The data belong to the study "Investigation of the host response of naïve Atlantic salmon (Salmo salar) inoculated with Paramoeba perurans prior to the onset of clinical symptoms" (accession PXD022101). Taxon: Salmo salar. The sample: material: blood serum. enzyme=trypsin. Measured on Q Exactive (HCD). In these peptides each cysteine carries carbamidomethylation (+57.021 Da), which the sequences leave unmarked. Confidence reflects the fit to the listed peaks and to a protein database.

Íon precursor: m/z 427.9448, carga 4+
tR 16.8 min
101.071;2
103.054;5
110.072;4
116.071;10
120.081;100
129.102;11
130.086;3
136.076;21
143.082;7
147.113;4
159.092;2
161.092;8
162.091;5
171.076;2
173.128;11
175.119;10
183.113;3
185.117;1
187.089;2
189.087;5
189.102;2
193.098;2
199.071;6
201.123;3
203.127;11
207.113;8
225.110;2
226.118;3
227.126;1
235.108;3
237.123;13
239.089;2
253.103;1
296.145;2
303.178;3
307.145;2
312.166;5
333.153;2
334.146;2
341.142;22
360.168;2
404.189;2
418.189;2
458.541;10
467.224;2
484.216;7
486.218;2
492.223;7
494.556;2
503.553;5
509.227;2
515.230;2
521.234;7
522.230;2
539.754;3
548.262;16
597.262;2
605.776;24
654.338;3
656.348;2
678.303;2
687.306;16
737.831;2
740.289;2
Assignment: FSTYDKDNDRYER
Probability correct: 99%
Other contenders: none
Molecular formula: C73H105N21O27 | Mass error: +0.7 ppm | Backbone bonds with an ion: 9 of 12 | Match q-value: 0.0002 | Measured neutral mass: 1707.750 Da
What each peak is:
* 120.081 = Imm-F
* 136.076 = Imm-Y
* 161.092 = int ST-CO
* 171.076 = int ST-H2O
* 175.119 = y1
* 189.087 = int ST
* 207.113 = a2
* 225.110 = y3-H2O++
* 235.108 = b2
* 312.166 = y4++
* 404.189 = y9+++
* 418.189 = y6-NH3++
* 458.541 = y10+++
* 467.224 = y3
* 484.216 = y7++
* 492.223 = y11+++
* 521.234 = y12+++
* 539.754 = y8-NH3++
* 548.262 = y8++
* 597.262 = y9-NH3++
* 605.776 = y9++
* 678.303 = y10-H2O++
* 687.306 = y10++
* 737.831 = y11++